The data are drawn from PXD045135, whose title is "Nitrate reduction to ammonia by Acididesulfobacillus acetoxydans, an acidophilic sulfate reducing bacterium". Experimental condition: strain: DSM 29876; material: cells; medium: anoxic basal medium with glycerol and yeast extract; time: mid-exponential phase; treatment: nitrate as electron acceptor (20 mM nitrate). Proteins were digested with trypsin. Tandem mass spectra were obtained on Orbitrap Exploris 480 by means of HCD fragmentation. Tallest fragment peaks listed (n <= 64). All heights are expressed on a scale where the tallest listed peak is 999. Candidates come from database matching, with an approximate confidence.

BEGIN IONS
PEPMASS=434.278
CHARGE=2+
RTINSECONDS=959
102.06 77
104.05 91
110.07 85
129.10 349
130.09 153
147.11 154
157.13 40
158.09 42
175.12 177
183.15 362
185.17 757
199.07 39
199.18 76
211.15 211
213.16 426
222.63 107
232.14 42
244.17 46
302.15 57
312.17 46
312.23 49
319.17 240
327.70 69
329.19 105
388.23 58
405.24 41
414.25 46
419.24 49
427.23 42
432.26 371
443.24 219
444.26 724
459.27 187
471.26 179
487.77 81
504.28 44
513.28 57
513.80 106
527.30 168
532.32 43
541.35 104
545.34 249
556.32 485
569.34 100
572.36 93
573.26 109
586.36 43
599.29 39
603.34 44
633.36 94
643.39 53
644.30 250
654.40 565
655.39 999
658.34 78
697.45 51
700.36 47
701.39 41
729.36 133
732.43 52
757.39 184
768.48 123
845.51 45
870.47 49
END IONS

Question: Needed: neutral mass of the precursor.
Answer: (m/z − 1.00728) × 2 = 866.541 Da.

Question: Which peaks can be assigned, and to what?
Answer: 175.12 = y1 +R, 232.14 = y2 +G, 329.19 = y3 +P, 443.24 = y4 +N, 556.32 = y5 +L, 655.39 = y6 +V, 768.48 = y7 +L, 213.16 = b2 +VL, 312.23 = b3 +V, 158.09 = y1-NH3, 312.17 = y3-NH3, 185.17 = a2

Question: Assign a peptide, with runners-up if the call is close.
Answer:
* VLVLNPGR (99%)

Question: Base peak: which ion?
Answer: At m/z 655.39 the ion is y6, which denotes the last 6 residues (VLNPGR), charge 1+.

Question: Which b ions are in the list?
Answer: b2 and b3.

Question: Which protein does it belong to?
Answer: Stage 0 sporulation protein A homolog (DEACI_0177, A0A8S0XCW3), residues 179 to 186.